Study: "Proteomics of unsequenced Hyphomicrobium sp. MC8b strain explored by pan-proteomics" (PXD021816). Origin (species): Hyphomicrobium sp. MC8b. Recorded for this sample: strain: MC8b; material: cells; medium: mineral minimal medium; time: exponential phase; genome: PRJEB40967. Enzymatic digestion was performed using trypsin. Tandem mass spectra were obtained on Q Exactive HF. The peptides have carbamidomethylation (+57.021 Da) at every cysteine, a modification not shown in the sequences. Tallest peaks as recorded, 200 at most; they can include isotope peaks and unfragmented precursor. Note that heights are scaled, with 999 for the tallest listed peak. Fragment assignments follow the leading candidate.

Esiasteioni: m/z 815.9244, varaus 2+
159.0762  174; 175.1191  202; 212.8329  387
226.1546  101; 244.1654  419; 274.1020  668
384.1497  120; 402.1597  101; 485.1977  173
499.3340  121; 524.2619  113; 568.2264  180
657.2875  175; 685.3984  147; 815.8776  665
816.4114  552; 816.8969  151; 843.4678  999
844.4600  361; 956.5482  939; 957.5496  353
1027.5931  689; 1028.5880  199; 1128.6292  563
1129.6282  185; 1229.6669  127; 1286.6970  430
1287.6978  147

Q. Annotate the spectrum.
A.
* 244.1654 = y2 +PK
* 499.3340 = y4 +RV
* 685.3984 = y6 +GE
* 843.4678 = y8 +GT
* 956.5482 = y9 +L
* 1027.5931 = y10 +A
* 1128.6292 = y11 +T
* 1229.6669 = y12 +T
* 1286.6970 = y13 +G
* 159.0762 = b2 +TG
* 274.1020 = b3 +D
* 402.1597 = b5 +AG
* 226.1546 = y2-18
* 384.1497 = b5-18
* 485.1977 = b6-18
* 657.2875 = b8-18
* 957.5496 = y9 M+1
* 1028.5880 = y10 M+1
* 1129.6282 = y11 M+1
* 1287.6978 = y13 M+1

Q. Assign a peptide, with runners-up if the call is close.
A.
#1 TGDAGTTALGTGERVPK [0.99]